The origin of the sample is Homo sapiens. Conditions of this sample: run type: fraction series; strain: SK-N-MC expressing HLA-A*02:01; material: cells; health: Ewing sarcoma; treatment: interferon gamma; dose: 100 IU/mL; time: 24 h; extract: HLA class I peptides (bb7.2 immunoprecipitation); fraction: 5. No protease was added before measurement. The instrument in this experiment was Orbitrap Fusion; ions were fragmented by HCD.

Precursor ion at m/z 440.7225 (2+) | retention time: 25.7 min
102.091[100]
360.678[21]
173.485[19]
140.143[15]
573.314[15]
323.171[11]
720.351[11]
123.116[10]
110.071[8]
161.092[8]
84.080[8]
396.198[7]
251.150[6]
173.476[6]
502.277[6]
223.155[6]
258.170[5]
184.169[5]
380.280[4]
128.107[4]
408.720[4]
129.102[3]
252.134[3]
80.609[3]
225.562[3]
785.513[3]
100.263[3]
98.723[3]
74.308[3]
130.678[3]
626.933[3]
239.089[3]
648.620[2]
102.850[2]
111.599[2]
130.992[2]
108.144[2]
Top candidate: HLPPGAM[+15.9949]AA
Confidence: near certain, 99%
Modifications: oxidation on M7; Calculated monoisotopic mass: 879.4273 Da; Matched intensity: 33%; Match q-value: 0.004; Protein: Fatty acid synthase (FASN, P49327); Protein positions: 614-622; Species: Homo sapiens; Residues the ladder does not order: H1-L2, P3-G5
Annotated peaks: 360.678 -> b7^2+ | 573.314 -> b6 | 323.171 -> int(PPGA) | 720.351 -> b7 | 110.071 -> imm(H) | 161.092 -> y2 | 396.198 -> b8^2+ | 251.150 -> b2 | 502.277 -> b5 | 223.155 -> a2 | 408.720 -> prec-64^2+ | 252.134 -> int(PPG)